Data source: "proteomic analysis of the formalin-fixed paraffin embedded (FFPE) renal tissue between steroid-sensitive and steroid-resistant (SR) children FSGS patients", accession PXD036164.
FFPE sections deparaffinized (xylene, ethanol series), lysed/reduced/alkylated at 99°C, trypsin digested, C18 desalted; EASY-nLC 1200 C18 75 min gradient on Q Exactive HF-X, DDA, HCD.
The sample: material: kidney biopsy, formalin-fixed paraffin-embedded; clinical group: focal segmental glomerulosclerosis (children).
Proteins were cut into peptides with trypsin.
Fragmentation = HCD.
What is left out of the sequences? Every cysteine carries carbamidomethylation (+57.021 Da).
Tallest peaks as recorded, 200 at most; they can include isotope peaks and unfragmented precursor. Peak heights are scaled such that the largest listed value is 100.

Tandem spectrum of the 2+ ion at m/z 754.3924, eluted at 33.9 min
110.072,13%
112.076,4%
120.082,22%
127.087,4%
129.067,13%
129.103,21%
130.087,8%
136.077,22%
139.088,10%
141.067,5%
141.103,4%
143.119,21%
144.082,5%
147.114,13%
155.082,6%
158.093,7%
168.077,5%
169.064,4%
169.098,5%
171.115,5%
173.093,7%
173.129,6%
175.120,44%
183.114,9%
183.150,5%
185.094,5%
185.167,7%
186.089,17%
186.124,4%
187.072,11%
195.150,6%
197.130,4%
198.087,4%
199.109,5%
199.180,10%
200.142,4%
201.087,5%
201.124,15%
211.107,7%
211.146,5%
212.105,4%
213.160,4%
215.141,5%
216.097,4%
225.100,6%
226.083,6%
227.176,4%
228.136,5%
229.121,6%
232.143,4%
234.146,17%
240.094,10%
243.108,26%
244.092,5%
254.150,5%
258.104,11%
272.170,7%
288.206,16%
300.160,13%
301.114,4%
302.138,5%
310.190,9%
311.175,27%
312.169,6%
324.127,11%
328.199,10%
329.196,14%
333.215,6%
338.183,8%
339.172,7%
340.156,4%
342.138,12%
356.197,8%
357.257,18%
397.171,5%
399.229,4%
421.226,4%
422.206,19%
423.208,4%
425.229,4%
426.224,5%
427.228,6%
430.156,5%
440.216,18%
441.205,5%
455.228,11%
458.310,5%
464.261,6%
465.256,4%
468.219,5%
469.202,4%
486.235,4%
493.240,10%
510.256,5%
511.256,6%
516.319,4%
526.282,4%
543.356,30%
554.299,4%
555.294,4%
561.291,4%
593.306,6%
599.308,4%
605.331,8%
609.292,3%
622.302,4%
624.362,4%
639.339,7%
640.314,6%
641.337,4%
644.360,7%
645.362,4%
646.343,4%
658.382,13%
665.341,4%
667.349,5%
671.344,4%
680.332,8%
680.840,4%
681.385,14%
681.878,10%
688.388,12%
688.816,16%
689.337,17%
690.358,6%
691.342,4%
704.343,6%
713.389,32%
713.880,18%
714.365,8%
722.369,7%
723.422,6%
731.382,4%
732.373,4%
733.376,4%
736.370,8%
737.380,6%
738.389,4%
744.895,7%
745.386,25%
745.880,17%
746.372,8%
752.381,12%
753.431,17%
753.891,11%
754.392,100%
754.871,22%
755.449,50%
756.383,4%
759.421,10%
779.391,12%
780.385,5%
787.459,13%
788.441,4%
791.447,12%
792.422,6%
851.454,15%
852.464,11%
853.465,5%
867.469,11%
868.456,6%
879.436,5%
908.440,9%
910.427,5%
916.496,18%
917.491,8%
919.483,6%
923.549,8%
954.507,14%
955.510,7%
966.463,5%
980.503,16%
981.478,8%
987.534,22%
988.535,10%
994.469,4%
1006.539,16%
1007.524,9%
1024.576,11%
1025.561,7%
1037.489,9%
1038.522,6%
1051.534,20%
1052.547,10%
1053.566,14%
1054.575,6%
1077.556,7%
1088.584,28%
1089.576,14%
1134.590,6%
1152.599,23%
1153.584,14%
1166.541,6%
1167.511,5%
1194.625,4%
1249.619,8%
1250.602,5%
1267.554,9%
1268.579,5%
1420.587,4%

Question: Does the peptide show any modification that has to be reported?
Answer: Yes. Modification list: oxidation on M9 and oxidation on M10.

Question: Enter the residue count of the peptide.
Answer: 14 residues in total.

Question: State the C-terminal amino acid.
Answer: Residue: arginine (R).

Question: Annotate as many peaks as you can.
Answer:
  175.120 y(1) +R
  288.206 y(2) +L
  458.310 y(4) +GI
  752.381 y(6) +M[Oxidation]M[Oxidation]
  851.454 y(7) +V
  426.224 y(7) 2+
  980.503 y(8) +E
  1051.534 y(9) +A
  1152.599 y(10) +T
  690.358 y(13) 2+ +GGI
  186.089 b(2) +QG
  243.108 b(3) +G
  356.197 b(4) +I
  756.383 b(8)
  688.388 y(6)-CH4SO
  787.459 y(7)-CH4SO
  916.496 y(8)-CH4SO
  987.534 y(9)-CH4SO
  1088.584 y(10)-CH4SO
  1134.590 y(10)-H2O
  168.077 b(2)-H2O
  169.064 b(2)-NH3
  225.100 b(3)-H2O
  226.083 b(3)-NH3
  338.183 b(4)-H2O
  339.172 b(4)-NH3
  440.216 b(5)-NH3
  511.256 b(6)-NH3
  158.093 a(2)
  328.199 a(4)
  745.386 prec-H2O 2+
  754.392 prec 2+
  228.136 internal-GGI
  300.160 internal-AEV
  302.138 internal-TAE
  852.464 y(7) 13C
  853.465 y(7) 13C2
  988.535 y(9)-CH4SO 13C

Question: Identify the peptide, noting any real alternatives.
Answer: QGGITAEVM[Oxidation]M[Oxidation]GILR (0.99)